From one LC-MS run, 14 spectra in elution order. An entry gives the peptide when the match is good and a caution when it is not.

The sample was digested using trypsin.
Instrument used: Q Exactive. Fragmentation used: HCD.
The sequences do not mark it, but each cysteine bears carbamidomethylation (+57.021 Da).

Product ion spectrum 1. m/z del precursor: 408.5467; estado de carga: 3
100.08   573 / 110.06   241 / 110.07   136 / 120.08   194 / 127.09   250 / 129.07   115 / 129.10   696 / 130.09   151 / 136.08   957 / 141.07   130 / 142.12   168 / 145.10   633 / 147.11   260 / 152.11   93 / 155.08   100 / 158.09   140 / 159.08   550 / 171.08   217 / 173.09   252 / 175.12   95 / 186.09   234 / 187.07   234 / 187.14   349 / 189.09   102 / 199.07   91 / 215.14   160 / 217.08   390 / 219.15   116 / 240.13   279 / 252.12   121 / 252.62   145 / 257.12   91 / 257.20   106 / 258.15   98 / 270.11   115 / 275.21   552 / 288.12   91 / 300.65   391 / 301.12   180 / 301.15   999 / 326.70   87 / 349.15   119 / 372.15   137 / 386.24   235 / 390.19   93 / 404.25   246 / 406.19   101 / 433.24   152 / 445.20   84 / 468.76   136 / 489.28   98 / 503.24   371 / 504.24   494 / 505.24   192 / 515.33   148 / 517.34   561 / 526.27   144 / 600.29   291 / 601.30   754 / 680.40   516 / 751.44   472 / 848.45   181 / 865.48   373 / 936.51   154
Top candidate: ATDANAYLEKK
Estimated confidence: 99%
Next best: n/a
Calculated monoisotopic mass: 1222.6194 Da | Mass error: -0.9 ppm | Explained intensity: 45% | Stretches of unproven order: A1-T2
Peak annotations: 136.08 Imm-Y | 129.10 y1-H2O+ | 145.10 a2+ | 517.34 y4+ | 275.21 y2+ | 680.40 y5+ | 751.44 y6+ | 865.48 y7+ | 147.11 y1+ | 173.09 b2+ | 404.25 y3+ | 386.24 y3-H2O+ | 848.45 y7-NH3+ | 301.12 int. DAN | 936.51 y8+ | 433.24 y7++ | 130.09 y1-NH3+ | 526.27 y9++ | 372.15 int. DANA | 468.76 y8++ | 349.15 int. NAY | 270.11 b3-H2O+ | 257.20 y2-H2O+ | 155.08 b2-H2O+ | 288.12 b3+ | 257.12 int. ANA

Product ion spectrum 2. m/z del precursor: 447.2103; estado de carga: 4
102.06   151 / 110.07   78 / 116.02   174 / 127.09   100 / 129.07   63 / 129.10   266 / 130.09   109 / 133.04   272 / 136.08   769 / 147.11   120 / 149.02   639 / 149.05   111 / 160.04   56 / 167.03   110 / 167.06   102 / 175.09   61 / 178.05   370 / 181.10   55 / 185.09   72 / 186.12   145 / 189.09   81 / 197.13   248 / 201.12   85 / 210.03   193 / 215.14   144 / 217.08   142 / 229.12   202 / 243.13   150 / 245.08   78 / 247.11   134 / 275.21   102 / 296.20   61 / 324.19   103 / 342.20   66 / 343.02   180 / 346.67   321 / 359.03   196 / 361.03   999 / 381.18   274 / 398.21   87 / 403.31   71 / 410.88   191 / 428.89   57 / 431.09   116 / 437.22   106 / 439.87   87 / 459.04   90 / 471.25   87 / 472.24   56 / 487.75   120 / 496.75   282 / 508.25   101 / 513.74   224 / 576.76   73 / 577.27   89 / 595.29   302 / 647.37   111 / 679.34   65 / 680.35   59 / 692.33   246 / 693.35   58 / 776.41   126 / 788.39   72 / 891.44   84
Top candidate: ELVEYCTDEEDKKK
Estimated confidence: 99%
Next best: n/a
Calculated monoisotopic mass: 1784.8138 Da | Mass error: -1.0 ppm | Explained intensity: 32% | Stretches of unproven order: E1-L2, E10-D11
Peak annotations: 136.08 Imm-Y | 496.75 y8++ | 133.04 Imm-C(cam) | 129.10 y1-H2O+ | 102.06 a1+ | 243.13 b2+ | 215.14 a2+ | 776.41 y6+ | 487.75 y8-H2O++ | 147.11 y1+ | 647.37 y5+ | 130.09 y1-NH3+ | 437.22 y7-H2O++ | 324.19 y5++ | 275.21 y2+ | 577.27 y9++ isotope | 471.25 b4+ | 891.44 y7+ | 576.76 y9++ | 403.31 y3+ | 342.20 b3+

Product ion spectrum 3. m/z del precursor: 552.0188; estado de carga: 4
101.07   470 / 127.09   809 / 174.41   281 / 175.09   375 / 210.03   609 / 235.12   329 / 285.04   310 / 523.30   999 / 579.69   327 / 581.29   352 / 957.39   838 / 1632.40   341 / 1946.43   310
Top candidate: AMLHQCTDIQQDLQPHAAK
Estimated confidence: 60%
Next best: something else, probability 40%
Peak annotations: 523.30 y5+ | 957.39 b8+ | 101.07 Imm-Q | 175.09 a2+ | 581.29 b5+ | 235.12 int. PH

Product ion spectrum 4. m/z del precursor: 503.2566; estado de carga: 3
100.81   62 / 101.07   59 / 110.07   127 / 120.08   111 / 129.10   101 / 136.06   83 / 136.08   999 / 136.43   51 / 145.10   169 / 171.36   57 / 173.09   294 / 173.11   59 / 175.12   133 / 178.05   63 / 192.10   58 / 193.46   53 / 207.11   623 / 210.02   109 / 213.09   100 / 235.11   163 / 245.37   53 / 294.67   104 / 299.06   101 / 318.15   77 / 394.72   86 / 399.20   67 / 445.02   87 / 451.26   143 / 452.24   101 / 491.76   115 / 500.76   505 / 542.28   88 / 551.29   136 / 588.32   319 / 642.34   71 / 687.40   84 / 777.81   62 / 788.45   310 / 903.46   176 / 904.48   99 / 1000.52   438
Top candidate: AYTATPDTVHYLR
Estimated confidence: 99%
Next best: n/a
Calculated monoisotopic mass: 1506.7467 Da | Mass error: +0.8 ppm | Explained intensity: 79% | Stretches of unproven order: A1-Y2, T3-A4, Y11-L12
Peak annotations: 136.08 Imm-Y | 207.11 a2+ | 500.76 y8++ | 1000.52 y8+ | 588.32 y4+ | 788.45 y6+ | 173.09 int. TA | 903.46 y7+ | 145.10 int. TA-CO | 235.11 b2+ | 451.26 y3+ | 551.29 y9++ | 175.12 y1+ | 110.07 Imm-H | 491.76 y8-H2O++ | 294.67 y4++ | 452.24 y7++ | 213.09 int. PD | 542.28 y9-H2O++ | 394.72 y6++ | 687.40 y5+ | 318.15 b3-H2O+

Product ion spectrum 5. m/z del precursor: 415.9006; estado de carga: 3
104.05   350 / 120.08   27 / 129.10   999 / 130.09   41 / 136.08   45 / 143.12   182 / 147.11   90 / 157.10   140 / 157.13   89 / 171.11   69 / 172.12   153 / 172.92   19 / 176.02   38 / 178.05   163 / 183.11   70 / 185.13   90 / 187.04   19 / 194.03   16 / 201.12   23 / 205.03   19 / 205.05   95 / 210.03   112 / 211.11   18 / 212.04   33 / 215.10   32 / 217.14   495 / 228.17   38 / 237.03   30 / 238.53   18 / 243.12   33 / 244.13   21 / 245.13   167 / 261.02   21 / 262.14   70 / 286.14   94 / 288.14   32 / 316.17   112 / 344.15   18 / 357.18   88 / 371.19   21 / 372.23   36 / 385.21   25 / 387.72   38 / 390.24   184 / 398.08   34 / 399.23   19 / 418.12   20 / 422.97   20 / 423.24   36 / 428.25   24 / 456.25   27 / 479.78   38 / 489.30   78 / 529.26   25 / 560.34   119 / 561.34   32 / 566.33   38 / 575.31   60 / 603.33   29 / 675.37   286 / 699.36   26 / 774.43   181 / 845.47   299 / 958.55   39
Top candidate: GVMLAVDAVKDK
Estimated confidence: 99%
Next best: n/a
Calculated monoisotopic mass: 1244.6799 Da | Mass error: +0.1 ppm | Explained intensity: 77% | Stretches of unproven order: G1-V2
Peak annotations: 129.10 a2+ | 217.14 int. ML-CO | 104.05 Imm-M | 845.47 y8+ | 675.37 y6+ | 390.24 y3+ | 143.12 int. AV-CO | 774.43 y7+ | 245.13 int. ML | 157.10 b2+ | 560.34 y5+ | 316.17 int. MLA | 286.14 int. AVD | 147.11 y1+ | 185.13 int. LA | 157.13 int. LA-CO | 357.18 int. AVDA | 489.30 y4+ | 262.14 y2+ | 171.11 int. AV | 130.09 y1-NH3+ | 958.55 y9+ | 387.72 y7++ | 479.78 y9++ | 228.17 int. VK | 423.24 y8++ | 372.23 y3-H2O+ | 215.10 int. VD | 288.14 b3+ | 244.13 y2-H2O+

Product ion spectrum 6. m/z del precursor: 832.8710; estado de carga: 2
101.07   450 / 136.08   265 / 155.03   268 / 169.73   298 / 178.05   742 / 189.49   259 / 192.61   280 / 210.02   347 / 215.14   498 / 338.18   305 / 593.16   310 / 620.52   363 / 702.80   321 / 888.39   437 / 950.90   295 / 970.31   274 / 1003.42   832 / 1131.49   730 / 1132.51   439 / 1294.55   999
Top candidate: LEQYQDCYNLYR
Estimated confidence: 90%
Next best: n/a
Calculated monoisotopic mass: 1663.7301 Da | Mass error: -1.6 ppm | Explained intensity: 56% | Stretches of unproven order: L1-Q3, C7-L10, Y11-R12
Peak annotations: 1294.55 y9+ | 1003.42 y7+ | 1131.49 y8+ | 215.14 a2+ | 101.07 Imm-Q | 888.39 y6+ | 702.80 y10-H2O++ | 338.18 y2+ | 136.08 Imm-Y

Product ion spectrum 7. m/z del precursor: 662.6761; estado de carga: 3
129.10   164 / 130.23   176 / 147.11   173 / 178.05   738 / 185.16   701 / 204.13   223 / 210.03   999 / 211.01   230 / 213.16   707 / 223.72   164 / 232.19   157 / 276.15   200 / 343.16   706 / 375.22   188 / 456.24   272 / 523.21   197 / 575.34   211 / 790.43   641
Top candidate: LNDLIQQNEQSQSLVEK
Estimated confidence: 90%
Next best: n/a
Calculated monoisotopic mass: 1985.0065 Da | Mass error: -0.0 ppm | Explained intensity: 37% | Stretches of unproven order: L1-D3, I5-Q10, S11-Q12, S13-L14
Peak annotations: 343.16 b3+ | 790.43 y7+ | 456.24 b4+ | 575.34 y5+ | 276.15 y2+ | 375.22 y3+ | 147.11 y1+ | 129.10 y1-H2O+

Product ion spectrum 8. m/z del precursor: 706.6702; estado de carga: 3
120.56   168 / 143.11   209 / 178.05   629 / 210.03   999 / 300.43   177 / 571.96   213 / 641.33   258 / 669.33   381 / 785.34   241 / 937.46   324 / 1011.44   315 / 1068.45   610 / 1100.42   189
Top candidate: HAVTM[Oxidation]LPGGGIGPECMGYVR
Estimated confidence: 90%
Next best: n/a
Calculated monoisotopic mass: 2116.9856 Da | Mass error: +1.5 ppm | Explained intensity: 40% | Stretches of unproven order: H1-L6, P7-G10, P13-E14, C15-R20
Peak annotations: 1068.45 y9+ | 669.33 b6+ | 937.46 b10+ | 1011.44 y8+ | 785.34 y6+

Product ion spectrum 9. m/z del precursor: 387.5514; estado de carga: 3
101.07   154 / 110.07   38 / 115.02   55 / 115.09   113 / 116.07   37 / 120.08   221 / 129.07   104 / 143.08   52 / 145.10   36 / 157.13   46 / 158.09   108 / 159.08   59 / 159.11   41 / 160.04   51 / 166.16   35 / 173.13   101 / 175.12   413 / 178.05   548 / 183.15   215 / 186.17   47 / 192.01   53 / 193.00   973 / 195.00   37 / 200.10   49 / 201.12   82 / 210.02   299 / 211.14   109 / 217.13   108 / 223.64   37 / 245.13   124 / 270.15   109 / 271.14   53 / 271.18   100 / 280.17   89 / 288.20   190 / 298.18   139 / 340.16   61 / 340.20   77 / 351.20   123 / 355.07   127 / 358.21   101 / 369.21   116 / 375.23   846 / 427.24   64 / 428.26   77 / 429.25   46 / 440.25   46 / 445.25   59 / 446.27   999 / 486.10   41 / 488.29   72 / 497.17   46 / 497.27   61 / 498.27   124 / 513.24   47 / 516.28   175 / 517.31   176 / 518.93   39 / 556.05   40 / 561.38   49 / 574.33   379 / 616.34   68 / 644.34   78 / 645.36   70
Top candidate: FPISAAGAASLR
Estimated confidence: 99%
Next best: n/a
Calculated monoisotopic mass: 1159.6350 Da | Mass error: -2.2 ppm | Explained intensity: 67% | Stretches of unproven order: F1-P2
Peak annotations: 446.27 y4+ | 375.23 y3+ | 175.12 y1+ | 574.33 y6+ | 120.08 Imm-F | 183.15 int. PI-CO | 288.20 y2+ | 517.31 y5+ | 516.28 b5+ | 101.07 int. AG-CO | 298.18 int. PIS | 245.13 b2+ | 498.27 b5-H2O+ | 369.21 int. PISA | 115.09 int. AA-CO | 211.14 int. PI | 158.09 y1-NH3+ | 217.13 a2+ | 129.07 int. AG | 358.21 b3+ | 173.13 int. IS-CO | 271.18 y2-NH3+ | 280.17 int. PIS-H2O | 201.12 int. IS | 644.34 b7+ | 428.26 y4-H2O+ | 340.20 b3-H2O+ | 488.29 a5+ | 645.36 y7+ | 616.34 a7+ | 427.24 b4-H2O+ | 159.08 int. SA | 445.25 b4+ | 143.08 int. AA | 200.10 int. AAG | 429.25 y4-NH3+ | 440.25 int. PISAA | 223.64 y4++

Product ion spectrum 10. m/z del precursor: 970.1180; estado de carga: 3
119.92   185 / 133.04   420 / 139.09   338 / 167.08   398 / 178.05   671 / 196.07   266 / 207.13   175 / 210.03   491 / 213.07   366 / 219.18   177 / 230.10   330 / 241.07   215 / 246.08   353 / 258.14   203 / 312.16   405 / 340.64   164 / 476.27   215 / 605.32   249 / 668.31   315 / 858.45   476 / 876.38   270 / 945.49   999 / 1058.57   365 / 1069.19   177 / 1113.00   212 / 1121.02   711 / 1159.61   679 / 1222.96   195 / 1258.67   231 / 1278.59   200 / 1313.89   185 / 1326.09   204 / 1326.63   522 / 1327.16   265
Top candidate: CPPDVVPACHNSNDSVTISGPVESLEK
Estimated confidence: 90%
Next best: n/a
Calculated monoisotopic mass: 2907.3379 Da | Mass error: -2.0 ppm | Explained intensity: 48% | Stretches of unproven order: C1-V6, P7-S15, G20-V22, S24-K27
Peak annotations: 945.49 y9+ | 1121.02 y21++ | 1159.61 y11+ | 858.45 y8+ | 133.04 a1+ | 312.16 int. PDV | 1058.57 y10+ | 230.10 a2+ | 668.31 b6+ | 605.32 y5+ | 1258.67 y12+ | 476.27 y4+ | 258.14 y2-H2O+

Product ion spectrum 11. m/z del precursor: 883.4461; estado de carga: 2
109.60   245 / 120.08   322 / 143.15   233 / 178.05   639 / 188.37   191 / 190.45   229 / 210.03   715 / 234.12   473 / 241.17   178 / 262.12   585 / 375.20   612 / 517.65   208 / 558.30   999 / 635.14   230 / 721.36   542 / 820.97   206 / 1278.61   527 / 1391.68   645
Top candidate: NFILDQTNVYPSAQR
Estimated confidence: 90%
Next best: n/a
Calculated monoisotopic mass: 1764.8795 Da | Mass error: -1.0 ppm | Explained intensity: 52% | Stretches of unproven order: N1-F2, D5-V9, P11-R15
Peak annotations: 558.30 y5+ | 375.20 b3+ | 262.12 b2+ | 721.36 y6+ | 1278.61 y11+ | 234.12 a2+ | 120.08 Imm-F

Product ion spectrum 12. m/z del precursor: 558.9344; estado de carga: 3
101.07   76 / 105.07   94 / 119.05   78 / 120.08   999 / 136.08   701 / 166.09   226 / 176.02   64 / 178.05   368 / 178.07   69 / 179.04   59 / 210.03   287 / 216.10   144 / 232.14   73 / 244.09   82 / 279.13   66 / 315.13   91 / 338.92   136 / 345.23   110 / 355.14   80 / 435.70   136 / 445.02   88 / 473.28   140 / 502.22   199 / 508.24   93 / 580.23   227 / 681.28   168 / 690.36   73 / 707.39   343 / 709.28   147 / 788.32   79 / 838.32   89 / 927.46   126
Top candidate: SQNEAFAGYFSQIGR
Estimated confidence: 90%
Next best: n/a
Calculated monoisotopic mass: 1673.7798 Da | Mass error: +0.9 ppm | Explained intensity: 52% | Stretches of unproven order: S1-Q2, N3-A7, G8-Y9, F10-S11, G14-R15
Peak annotations: 120.08 Imm-F | 136.08 Imm-Y | 707.39 y6+ | 216.10 b2+ | 473.28 y4+ | 927.46 y8+ | 345.23 y3+ | 315.13 int. NEA | 244.09 int. NE | 101.07 Imm-Q | 232.14 y2+ | 690.36 y6-NH3+

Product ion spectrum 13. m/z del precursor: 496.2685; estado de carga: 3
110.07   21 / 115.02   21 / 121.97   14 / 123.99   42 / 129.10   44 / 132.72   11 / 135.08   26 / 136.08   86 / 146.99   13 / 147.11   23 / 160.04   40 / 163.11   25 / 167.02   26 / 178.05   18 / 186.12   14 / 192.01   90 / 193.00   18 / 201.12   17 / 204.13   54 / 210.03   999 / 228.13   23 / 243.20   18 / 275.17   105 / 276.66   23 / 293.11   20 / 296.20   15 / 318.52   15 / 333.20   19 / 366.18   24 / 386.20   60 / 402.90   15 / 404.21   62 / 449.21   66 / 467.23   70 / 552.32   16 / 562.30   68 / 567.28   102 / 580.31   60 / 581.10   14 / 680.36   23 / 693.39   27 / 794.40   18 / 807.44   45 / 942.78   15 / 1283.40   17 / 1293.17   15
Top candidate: DIHTILNLYEAGK
Estimated confidence: 99%
Next best: n/a
Calculated monoisotopic mass: 1485.7827 Da | Mass error: +0.6 ppm | Explained intensity: 39% | Stretches of unproven order: D1-H3
Peak annotations: 275.17 y3+ | 567.28 y5+ | 136.08 Imm-Y | 467.23 b4+ | 562.30 b5-H2O+ | 449.21 b4-H2O+ | 404.21 y4+ | 386.20 y4-H2O+ | 580.31 b5+ | 204.13 y2+ | 807.44 b7+ | 129.10 y1-H2O+ | 693.39 b6+ | 366.18 b3+ | 680.36 y6+ | 147.11 y1+ | 110.07 Imm-H | 794.40 y7+ | 201.12 a2+ | 186.12 y2-H2O+

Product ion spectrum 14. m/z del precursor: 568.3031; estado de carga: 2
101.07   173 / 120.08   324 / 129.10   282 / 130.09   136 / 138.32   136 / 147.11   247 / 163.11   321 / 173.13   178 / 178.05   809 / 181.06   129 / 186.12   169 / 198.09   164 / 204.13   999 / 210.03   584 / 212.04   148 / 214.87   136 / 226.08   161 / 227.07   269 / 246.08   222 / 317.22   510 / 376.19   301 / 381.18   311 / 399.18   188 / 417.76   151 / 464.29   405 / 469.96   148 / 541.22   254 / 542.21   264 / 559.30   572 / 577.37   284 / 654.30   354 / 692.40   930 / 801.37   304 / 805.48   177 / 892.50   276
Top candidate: QDSIDLFLGK
Estimated confidence: 99%
Next best: n/a
Calculated monoisotopic mass: 1134.5921 Da | Mass error: -0.4 ppm | Explained intensity: 65% | Stretches of unproven order: Q1-S3
Peak annotations: 204.13 y2+ | 692.40 y6+ | 559.30 parent-H2O++ | 317.22 y3+ | 464.29 y4+ | 654.30 b6-H2O+ | 120.08 Imm-F | 801.37 b7-H2O+ | 376.19 int. DLF | 577.37 y5+ | 129.10 y1-H2O+ | 227.07 b2-NH3+ | 542.21 b5-NH3+ | 541.22 b5-H2O+ | 147.11 y1+ | 805.48 y7+ | 101.07 a1+ | 186.12 y2-H2O+ | 226.08 b2-H2O+ | 130.09 y1-NH3+